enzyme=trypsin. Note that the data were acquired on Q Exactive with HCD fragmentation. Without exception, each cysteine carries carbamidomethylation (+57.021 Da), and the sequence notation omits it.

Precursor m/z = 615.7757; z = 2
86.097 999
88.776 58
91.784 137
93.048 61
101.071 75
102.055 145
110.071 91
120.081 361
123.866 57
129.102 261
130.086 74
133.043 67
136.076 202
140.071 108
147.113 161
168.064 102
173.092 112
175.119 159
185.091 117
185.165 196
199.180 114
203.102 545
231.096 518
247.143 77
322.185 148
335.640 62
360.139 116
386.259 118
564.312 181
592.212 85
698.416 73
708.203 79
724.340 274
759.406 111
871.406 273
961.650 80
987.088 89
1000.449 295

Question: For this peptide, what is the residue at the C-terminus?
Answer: R, that is, arginine.

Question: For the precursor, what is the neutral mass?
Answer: The expression (m/z − 1.00728) × 2 evaluates to 1229.537 Da.

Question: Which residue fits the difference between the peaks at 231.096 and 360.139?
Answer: Gap 129.043: glutamate (E), residue mass 129.043.

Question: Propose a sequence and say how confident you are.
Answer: TEEFCEIFR - 99%

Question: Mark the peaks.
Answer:
  175.119 y(1)
  322.185 y(2)
  564.312 y(4)
  724.340 y(5)
  871.406 y(6)
  1000.449 y(7)
  231.096 b(2)
  360.139 b(3)
  203.102 a(2)
  86.097 immonium L/I
  102.055 immonium E
  120.081 immonium F
  133.043 immonium C(cam)

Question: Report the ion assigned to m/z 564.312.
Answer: The signal at m/z 564.312 is annotated y(4): the last 4 residues (EIFR), charge 1+.

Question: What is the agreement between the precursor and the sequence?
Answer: The deviation from the calculated m/z of 615.7766 is -1.5 ppm.

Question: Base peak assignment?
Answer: The ion at m/z 86.097 is immonium L/I, corresponding to the immonium ion of leucine or isoleucine.

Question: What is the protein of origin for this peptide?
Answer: CaM kinase-like vesicle-associated protein (Camkv, Q3UHL1), residues 32 to 40.